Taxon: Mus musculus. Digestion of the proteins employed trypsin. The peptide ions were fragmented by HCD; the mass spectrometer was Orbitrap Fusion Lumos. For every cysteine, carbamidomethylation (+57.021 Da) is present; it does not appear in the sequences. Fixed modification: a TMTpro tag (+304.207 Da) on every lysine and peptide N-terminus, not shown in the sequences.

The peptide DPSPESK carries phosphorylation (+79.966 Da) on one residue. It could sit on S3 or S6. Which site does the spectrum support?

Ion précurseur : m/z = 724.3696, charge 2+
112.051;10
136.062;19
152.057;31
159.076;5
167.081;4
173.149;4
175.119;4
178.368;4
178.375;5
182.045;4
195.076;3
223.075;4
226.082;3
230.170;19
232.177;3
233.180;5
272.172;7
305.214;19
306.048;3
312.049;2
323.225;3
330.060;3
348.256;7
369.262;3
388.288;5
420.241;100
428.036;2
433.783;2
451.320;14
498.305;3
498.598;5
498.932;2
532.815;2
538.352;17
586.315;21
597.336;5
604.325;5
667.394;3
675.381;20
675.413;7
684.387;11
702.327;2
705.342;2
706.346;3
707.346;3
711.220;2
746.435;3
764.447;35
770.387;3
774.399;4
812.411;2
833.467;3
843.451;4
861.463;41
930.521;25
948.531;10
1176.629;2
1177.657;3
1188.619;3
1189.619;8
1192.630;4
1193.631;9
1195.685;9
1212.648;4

y2 at 538.352, y3 at 667.394 and y4 at 764.447: consistent with S3, not with S6. S3 carries the modification: DPS[Phospho]PESK.

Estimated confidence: confident, 99%
Fragment matches:
305.214,tag ion
420.241,b1
451.320,y1
538.352,y2
586.315,b3-H3PO4
667.394,y3
675.381,precursor-H3PO4²⁺
746.435,y4-H2O
764.447,y4
812.411,b5-H3PO4
833.467,y5-H3PO4
930.521,y6-H3PO4